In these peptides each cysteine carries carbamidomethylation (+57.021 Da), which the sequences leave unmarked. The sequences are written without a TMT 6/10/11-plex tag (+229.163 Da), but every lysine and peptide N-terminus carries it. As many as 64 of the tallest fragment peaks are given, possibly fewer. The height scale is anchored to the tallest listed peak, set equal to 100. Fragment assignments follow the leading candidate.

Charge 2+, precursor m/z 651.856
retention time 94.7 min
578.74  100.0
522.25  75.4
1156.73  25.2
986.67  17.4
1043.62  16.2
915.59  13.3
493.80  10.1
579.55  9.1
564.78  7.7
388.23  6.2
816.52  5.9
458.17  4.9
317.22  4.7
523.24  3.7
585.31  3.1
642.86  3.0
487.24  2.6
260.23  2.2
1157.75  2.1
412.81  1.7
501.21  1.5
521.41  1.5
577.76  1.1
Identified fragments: 260.23: y2; 317.22: y3; 388.23: y4; 487.24: y5; 585.31: b4; 642.86: parent-H2O(2+); 816.52: b6; 915.59: b7; 986.67: b8; 1043.62: b9; 1156.73: b10; 1157.75: b10 13C
Interpretation: VANAACVAGIQ
ID confidence: very strong, 99%
Not ruled out: none
Modified residues: only the fixed ones
Formula: C52[13C]4H96N15[15N]O17S
Calculated mass: 1301.6965 Da
Matched intensity: 32%
Backbone bonds with an ion: 6 of 10
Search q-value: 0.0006
From protein: Citrate lyase alpha chain (PAPYR_9652, A0ABQ8U7X2)
Position in protein: 874-884
Neutral mass: 1301.697 Da
Peptide ends: one end was not made by the enzyme

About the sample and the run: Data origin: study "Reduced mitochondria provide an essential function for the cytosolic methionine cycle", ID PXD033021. Species: Paratrimastix pyriformis. Digestion protease: trypsin. Spectra from Orbitrap Fusion, fragmentation method CID. Fragment tolerance: 0.5 m/z.